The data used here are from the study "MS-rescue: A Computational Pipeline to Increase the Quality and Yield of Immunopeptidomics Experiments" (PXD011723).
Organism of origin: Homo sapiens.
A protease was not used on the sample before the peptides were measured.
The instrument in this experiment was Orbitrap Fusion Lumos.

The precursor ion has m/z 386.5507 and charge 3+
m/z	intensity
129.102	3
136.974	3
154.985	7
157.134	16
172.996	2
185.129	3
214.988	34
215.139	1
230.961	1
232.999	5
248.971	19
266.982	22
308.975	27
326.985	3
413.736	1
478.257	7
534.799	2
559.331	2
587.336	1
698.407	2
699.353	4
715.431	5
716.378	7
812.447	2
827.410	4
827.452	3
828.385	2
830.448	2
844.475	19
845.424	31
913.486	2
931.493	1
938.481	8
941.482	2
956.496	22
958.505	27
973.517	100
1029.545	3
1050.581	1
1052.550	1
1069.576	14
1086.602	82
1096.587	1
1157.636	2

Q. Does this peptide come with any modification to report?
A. No reportable modification.

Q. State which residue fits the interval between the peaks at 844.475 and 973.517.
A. Observed difference: 129.042. Matching residue: glutamate (E). Residue mass: 129.043.

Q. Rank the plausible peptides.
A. ALEERQRQK (very high)

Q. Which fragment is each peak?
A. 129.10 -> y1-H2O; 157.13 -> a2; 185.13 -> b2; 413.74 -> y6-H2O^2; 478.26 -> y7-H2O^2; 534.80 -> y8-H2O^2; 559.33 -> y4; 698.41 -> y5-NH3; 715.43 -> y5; 827.45 -> y6-NH3; 844.48 -> y6; 956.50 -> y7-NH3; 973.52 -> y7; 1069.58 -> y8-NH3; 1086.60 -> y8; 1157.64 -> precursor

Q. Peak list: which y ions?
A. y4, y5, y6, y7 and y8.

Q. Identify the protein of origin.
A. MAP7 domain-containing protein 1 (MAP7D1, Q3KQU3), residues 195 to 203.

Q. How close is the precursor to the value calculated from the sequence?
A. Calc. m/z 386.5510, error -0.9 ppm.